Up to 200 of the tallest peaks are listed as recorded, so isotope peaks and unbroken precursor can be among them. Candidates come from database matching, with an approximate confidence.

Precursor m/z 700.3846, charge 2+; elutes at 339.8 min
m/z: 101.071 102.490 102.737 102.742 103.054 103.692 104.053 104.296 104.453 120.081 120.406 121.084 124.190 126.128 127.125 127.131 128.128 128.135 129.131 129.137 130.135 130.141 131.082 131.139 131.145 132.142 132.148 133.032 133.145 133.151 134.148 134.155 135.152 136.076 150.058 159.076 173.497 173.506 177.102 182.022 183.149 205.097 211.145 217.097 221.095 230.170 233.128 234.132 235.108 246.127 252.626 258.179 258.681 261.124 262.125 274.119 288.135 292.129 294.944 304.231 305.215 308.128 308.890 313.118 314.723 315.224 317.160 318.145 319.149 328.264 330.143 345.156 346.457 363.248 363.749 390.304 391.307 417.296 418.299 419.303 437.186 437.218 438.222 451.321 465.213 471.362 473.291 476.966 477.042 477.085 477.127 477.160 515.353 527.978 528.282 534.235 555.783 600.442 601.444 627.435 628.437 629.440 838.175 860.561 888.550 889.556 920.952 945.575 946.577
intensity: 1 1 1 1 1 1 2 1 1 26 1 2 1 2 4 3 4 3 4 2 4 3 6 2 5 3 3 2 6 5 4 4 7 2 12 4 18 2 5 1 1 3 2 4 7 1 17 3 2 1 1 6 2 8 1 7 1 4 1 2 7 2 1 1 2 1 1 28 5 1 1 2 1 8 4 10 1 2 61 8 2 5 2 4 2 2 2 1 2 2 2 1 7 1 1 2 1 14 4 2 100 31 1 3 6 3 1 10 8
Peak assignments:
y1 +M	150.058
y2 +A	221.095
y3 +S	308.128
b1 +(+304.21)-L	418.299
b2 +P	515.353
b3 +L	628.437
b5 +PY	888.550
b6 +G	945.575
y4-H2O	437.186
a1	390.304
a3	600.442
a5	860.561
int(SA-CO)	131.082
int(SA)	159.076
int(GF-CO)	177.102
int(PL-CO)	183.149
int(GF)	205.097
int(PL)	211.145
int(FS-H2O)	217.097
int(PY-CO)	233.128
int(FS)	235.108
int(PY)	261.124
int(GFS-H2O)	274.119
int(GFS)	292.129
int(PYG)	318.145
int(PYGF)	465.213
int(PLPYG)	528.282
imm. M	104.053
imm. F	120.081
imm. Y	136.076
tag ion	305.215
reporter ion	126.128
reporter ion	127.125
reporter ion	127.131
reporter ion	128.128
reporter ion	128.135
reporter ion	129.131
reporter ion	129.137
reporter ion	130.135
reporter ion	130.141
reporter ion	131.139
reporter ion	131.145
reporter ion	132.142
reporter ion	132.148
reporter ion	133.145
reporter ion	133.151
reporter ion	134.148
reporter ion	134.155
reporter ion	135.152
imm. F+i	121.084
int(PY-CO)+i	234.132
int(PY)+i	262.125
int(PYG)+i	319.149
a1+i	391.307
b1+i	419.303
a3+i	601.444
b3+i	629.440
b5+i	889.556
b6+i	946.577
Matches:
1. (+304.21)-LPLPYGFSAM | 99%
Modified residues: a TMTpro tag on the N-terminus
Molecular formula: C61[13C]7H103N11[15N]2O16S
Calculated mass: 1398.7542 Da
Precursor error: +0.3 ppm
Bond coverage: 8 of 9
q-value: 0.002
Protein match: Protein phosphatase 1G (Ppm1g, Q61074)
Species: Mus musculus
Neutral mass: 1398.755 Da
Stretches of unproven order: P4-Y5

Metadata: The sample was taken from Mus musculus. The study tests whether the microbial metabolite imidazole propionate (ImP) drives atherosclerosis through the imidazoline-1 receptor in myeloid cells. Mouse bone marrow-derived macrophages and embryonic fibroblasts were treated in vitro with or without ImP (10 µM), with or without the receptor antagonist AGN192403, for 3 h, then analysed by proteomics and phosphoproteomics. Protein cleavage by trypsin. The spectra come from Orbitrap Fusion, and fragmentation was by HCD.